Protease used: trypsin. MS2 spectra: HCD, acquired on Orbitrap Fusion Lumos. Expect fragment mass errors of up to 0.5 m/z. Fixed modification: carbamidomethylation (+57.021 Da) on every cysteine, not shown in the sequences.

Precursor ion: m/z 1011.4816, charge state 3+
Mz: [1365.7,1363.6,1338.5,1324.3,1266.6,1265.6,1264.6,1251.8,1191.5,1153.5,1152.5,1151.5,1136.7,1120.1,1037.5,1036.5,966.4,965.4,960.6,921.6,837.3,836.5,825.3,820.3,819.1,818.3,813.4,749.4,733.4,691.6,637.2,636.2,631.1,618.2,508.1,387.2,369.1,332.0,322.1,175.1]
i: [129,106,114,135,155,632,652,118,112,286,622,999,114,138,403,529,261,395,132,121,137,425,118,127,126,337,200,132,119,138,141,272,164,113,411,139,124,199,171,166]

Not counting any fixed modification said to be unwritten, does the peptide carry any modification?
Negative.

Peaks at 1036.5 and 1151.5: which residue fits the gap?
The gap amounts to 115.0; the matching residue is aspartate (D) at residue mass 115.0.

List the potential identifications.
EKEPFSLSCLFSEDVLDAESIQWFR, probability 0.99

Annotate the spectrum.
175.1 (y1); 322.1 (y2); 369.1 (b3-H2O); 387.2 (b3); 508.1 (y3); 618.2 (y4-H2O); 631.1 (b5); 636.2 (y4); 637.2 (y4 isotope); 749.4 (y5); 813.4 (b7-H2O); 836.5 (y6); 837.3 (y6 isotope); 921.6 (y15++); 965.4 (y7); 966.4 (y7 isotope); 1036.5 (y8); 1037.5 (y8 isotope); 1151.5 (y9); 1152.5 (y9 isotope); 1191.5 (b10); 1264.6 (y10); 1265.6 (y10 isotope); 1338.5 (b11); 1363.6 (y11)